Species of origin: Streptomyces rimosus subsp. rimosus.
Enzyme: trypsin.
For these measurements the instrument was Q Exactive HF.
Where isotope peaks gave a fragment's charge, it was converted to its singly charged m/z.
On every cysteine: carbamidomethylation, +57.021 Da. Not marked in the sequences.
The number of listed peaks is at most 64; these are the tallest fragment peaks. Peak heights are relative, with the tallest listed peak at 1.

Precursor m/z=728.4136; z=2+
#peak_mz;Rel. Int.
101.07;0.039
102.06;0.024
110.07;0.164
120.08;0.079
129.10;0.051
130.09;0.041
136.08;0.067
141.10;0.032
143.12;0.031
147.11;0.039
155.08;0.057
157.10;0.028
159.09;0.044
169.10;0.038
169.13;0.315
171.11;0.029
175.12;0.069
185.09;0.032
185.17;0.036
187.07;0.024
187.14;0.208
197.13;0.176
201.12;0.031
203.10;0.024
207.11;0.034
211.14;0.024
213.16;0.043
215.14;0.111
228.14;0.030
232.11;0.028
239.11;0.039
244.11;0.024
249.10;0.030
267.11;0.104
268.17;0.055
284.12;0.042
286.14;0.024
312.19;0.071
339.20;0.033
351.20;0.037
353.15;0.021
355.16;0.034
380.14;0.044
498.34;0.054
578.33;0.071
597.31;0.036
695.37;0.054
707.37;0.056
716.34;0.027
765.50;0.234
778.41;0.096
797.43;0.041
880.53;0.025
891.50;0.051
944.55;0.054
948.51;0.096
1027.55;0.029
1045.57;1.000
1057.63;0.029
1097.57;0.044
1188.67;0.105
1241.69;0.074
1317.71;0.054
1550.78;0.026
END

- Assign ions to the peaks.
  y1 +K at 147.11, y3 +GF at 351.20, y6 +GGI at 578.33, y7 +E at 707.37, y8 +A at 778.41, y9 +L at 891.50, y10 +G at 948.51, y11 +P at 1045.57, y13 +PV at 1241.69, b2 +TL at 215.14, b3 +P at 312.19, y1-H2O at 129.10, y1-NH3 at 130.09, b2-H2O at 197.13, a2 at 187.14, internal GL-CO at 143.12, internal PG at 155.08, internal GL at 171.11, internal EG at 187.07, internal LP at 211.14, internal GGI at 228.14, internal PGL at 268.17, internal PGLA at 339.20, Imm-E at 102.06, Imm-F at 120.08

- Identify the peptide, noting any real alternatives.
  TLPVPGLAEGGIGFK
Reliability: very strong

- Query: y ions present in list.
  y1, y3, y6, y7, y8, y9, y10, y11 and y13.

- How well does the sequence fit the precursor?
  Calculation gives m/z 728.4139, hence an error of -0.5 ppm.

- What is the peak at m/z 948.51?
  Identity of m/z 948.51: y10 - the last 10 residues (GLAEGGIGFK), charge 1+.